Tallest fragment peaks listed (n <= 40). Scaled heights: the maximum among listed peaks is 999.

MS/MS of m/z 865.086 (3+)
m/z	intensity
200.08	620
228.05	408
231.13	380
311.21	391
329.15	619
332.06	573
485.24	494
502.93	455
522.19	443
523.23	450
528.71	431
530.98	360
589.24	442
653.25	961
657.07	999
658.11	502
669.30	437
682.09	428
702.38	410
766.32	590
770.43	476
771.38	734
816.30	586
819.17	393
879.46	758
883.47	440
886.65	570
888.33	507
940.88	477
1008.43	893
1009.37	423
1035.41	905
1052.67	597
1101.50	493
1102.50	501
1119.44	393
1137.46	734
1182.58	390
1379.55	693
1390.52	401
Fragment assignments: 522.19 y(4), 653.25 y(5) +M, 766.32 y(6) +L, 879.46 y(7) +L, 1008.43 y(8) +E, 1137.46 y(9) +E, 1379.55 y(11) +NQ, 228.05 b(2) +NL, 329.15 b(3) +T, 770.43 b(7), 1101.50 b(10) +SDE, 200.08 a(2), 1009.37 y(8) isotope
Peptide: NLTEQAISDEINQEELLMM[Oxidation]LDK
Chance of being right: 0.90
Lower-ranked matches: NLTEQAISDEINQEELLM[Oxidation]MLDK [0.05]
Modifications: oxidation on M19
Chemical formula: C108H181N27O42S2
Theoretical neutral mass: 2592.2299 Da
Backbone bonds with an ion: 11 of 21
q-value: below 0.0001
Order not fixed by the main ion series: N1-L2, E4-I7, S8-E10, N12-Q13, M19-K22

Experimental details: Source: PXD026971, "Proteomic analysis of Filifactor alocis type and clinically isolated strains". Sample organism: Filifactor alocis. Sample details: material: cells; medium: fastidious anaerobe agar; time: 3 days; extract: tryptic digest (PreOmics iST). Digest: trypsin. For these measurements the instrument was Orbitrap Fusion and fragmentation was done by HCD. The fragment scans are low resolution (about ±0.5 m/z).